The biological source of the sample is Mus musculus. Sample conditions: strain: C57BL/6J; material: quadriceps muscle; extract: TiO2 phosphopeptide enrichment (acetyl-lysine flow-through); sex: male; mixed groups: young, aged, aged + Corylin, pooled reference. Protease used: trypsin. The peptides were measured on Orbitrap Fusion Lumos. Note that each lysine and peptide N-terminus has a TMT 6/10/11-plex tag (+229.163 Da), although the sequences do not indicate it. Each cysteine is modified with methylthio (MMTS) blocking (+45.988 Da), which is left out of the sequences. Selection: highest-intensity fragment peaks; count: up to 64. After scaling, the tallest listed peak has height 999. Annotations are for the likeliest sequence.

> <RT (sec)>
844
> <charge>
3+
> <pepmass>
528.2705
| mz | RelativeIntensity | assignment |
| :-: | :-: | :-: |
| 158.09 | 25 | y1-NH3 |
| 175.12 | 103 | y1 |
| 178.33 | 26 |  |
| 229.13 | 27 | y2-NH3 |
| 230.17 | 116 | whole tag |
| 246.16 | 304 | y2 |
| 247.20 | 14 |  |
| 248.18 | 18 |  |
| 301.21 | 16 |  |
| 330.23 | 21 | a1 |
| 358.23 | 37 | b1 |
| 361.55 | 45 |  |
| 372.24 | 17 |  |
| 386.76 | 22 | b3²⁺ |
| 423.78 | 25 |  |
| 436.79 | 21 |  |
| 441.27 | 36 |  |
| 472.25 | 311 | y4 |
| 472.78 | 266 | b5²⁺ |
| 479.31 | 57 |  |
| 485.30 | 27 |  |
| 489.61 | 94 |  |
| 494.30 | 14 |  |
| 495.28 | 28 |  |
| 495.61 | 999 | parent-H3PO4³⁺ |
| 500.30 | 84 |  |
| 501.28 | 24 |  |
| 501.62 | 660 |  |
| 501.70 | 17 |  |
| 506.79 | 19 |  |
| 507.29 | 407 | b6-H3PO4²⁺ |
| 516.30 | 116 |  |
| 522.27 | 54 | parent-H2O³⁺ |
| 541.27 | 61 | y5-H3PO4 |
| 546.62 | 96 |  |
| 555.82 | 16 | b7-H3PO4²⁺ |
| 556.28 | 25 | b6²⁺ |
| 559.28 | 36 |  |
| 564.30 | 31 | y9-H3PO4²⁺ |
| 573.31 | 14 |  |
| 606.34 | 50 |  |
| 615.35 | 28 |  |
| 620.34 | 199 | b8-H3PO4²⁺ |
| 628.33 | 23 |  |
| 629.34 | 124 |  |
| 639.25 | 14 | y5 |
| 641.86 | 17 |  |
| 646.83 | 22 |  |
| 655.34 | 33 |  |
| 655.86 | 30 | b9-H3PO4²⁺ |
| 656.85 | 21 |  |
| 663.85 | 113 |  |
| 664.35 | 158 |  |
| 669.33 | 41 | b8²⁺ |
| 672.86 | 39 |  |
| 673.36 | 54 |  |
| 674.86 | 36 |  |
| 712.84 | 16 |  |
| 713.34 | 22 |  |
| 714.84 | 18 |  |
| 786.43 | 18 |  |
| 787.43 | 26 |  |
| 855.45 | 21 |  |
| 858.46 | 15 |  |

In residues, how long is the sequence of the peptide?
Number of residues: 10.

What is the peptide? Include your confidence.
QGKGDS[+79.9663]PEAR (99%)

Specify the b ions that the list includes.
b1, b3, b5, b6 and b8.